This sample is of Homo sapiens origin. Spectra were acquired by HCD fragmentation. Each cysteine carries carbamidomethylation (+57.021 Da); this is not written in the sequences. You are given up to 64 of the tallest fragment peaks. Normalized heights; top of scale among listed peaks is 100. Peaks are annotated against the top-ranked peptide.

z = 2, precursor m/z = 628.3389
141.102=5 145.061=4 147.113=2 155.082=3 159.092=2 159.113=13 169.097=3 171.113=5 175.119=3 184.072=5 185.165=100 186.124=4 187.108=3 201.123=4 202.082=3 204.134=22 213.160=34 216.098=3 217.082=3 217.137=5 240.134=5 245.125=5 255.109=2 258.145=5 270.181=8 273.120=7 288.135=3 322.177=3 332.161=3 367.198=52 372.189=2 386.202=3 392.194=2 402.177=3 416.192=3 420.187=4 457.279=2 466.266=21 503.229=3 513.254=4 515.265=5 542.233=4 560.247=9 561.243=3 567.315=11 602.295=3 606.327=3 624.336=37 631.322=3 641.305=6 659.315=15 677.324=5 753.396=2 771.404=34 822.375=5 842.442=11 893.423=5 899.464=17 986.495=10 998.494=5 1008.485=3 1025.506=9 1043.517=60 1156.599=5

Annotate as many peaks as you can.
204.134: y2 +KG; 367.198: y3 +Y; 466.266: y4 +V; 567.315: y5 +T; 624.336: y6 +G; 771.404: y7 +F; 386.202: y7++; 842.442: y8 +A; 899.464: y9 +G; 986.495: y10 +S; 1043.517: y11 +G; 1156.599: y12 +L; 213.160: b2 +VL; 270.181: b3 +G; 186.124: y2-H2O; 187.108: y2-NH3; 606.327: y6-H2O; 753.396: y7-H2O; 1025.506: y11-H2O; 513.254: y11-H2O++; 185.165: a2; 145.061: internal GS; 171.113: internal LG; 184.072: internal GSG-H2O; 201.123: internal TV; 202.082: internal GSG; 216.098: internal SGA; 240.134: internal LGS-H2O; 258.145: internal LGS; 273.120: internal GSGA

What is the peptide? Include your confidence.
#1 VLGSGAFGTVYKG (prob. 99%)

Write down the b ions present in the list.
b2 and b3.

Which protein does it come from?
Epidermal growth factor receptor (EGFR, P00533), residues 717 to 729; the same sequence is also encoded elsewhere (other genes: 2).

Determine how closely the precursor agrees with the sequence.
The m/z calculates to 628.3377, so the error is +1.9 ppm.

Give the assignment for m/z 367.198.
At m/z 367.198: y3, corresponding to the last 3 residues (YKG), charge 1+.